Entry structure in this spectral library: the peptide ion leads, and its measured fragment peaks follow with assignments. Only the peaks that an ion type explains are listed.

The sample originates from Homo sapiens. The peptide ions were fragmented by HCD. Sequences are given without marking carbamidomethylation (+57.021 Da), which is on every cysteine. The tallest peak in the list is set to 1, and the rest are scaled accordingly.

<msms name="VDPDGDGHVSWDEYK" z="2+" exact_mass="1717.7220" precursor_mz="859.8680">
<masses>129.102 130.087 136.076 147.113 187.108 213.087 215.103 310.176 385.134 421.207 439.218 554.246 579.213 646.782 647.280 704.294 743.813 752.819 793.310 810.338 827.357 892.373 926.427 1063.495 1120.504 1292.554 1407.578 1504.629</masses>
<heights>0.10 0.03 0.08 0.14 0.03 0.09 0.09 0.21 0.08 0.06 0.09 0.07 0.13 0.10 0.12 0.08 0.12 1.00 0.06 0.14 0.29 0.03 0.11 0.05 0.10 0.14 0.03 0.07</heights>
<ion>"y_1-H2O" "y_1-NH3" "Y immonium" "y_1" "a_2" "internal-DP" "b_2" "y_2" "internal-DPDG" "y_3-H2O" "y_3" "y_4" "internal-PDGDGH" "y_11++" "y_11++ isotope" "y_12++" "y_13-H2O++" "y_13++" "b_8" "y_14++" "y_6" "b_9" "y_7" "y_8" "y_9" "y_11" "y_12" "y_13"</ion>
</msms>
ID confidence: 0.99

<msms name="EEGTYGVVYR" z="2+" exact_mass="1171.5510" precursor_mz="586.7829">
<masses>84.045 102.055 131.081 136.076 159.076 175.119 231.097 241.081 259.092 298.103 316.112 321.155 338.182 399.150 437.251 536.319 593.340 756.401 857.454 914.471</masses>
<heights>0.15 0.23 0.28 0.36 0.09 0.22 0.35 0.28 0.13 0.12 0.08 0.09 0.17 0.25 0.35 0.16 1.00 0.61 0.09 0.54</heights>
<ion>"E-H2O immonium" "a_1" "internal-GT-CO" "Y immonium" "internal-GT" "y_1" "a_2" "b_2-H2O" "b_2" "b_3-H2O" "b_3" "y_2-NH3" "y_2" "b_4-H2O" "y_3" "y_4" "y_5" "y_6" "y_7" "y_8"</ion>
</msms>
ID confidence: 0.99

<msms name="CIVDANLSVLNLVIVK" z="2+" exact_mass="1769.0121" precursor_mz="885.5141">
<masses>147.113 187.071 246.127 246.180 274.122 359.266 373.191 458.335 488.217 559.253 685.457 786.382 798.542 897.612 984.647 1097.728 1211.771 1282.810 1397.840 1496.905</masses>
<heights>0.09 0.06 1.00 0.09 0.63 0.11 0.14 0.07 0.13 0.07 0.07 0.07 0.15 0.10 0.42 0.17 0.22 0.13 0.27 0.25</heights>
<ion>"y_1" "internal-DA" "a_2" "y_2" "b_2" "y_3" "b_3" "y_4" "b_4" "b_5" "y_6" "b_7" "y_7" "y_8" "y_9" "y_10" "y_11" "y_12" "y_13" "y_14"</ion>
</msms>
ID confidence: 0.99

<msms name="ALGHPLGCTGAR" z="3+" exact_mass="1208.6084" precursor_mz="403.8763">
<masses>110.072 112.087 157.133 158.091 167.093 175.119 183.149 185.129 195.088 211.144 303.176 308.171 379.208 416.210 621.277 734.362 813.404 814.388 831.413</masses>
<heights>0.85 0.08 0.65 0.12 0.45 0.50 0.21 0.09 0.67 0.07 0.20 0.18 0.08 0.07 0.33 0.17 0.07 0.07 1.00</heights>
<ion>"H immonium" "R-NH3 immonium" "a_2" "y_1-NH3" "internal-GH-CO" "y_1" "internal-PL-CO" "b_2" "internal-GH" "internal-PL" "y_3" "internal-LGH" "b_4" "y_8++" "y_6" "y_7" "y_8-H2O" "y_8-NH3" "y_8"</ion>
</msms>
ID confidence: 0.99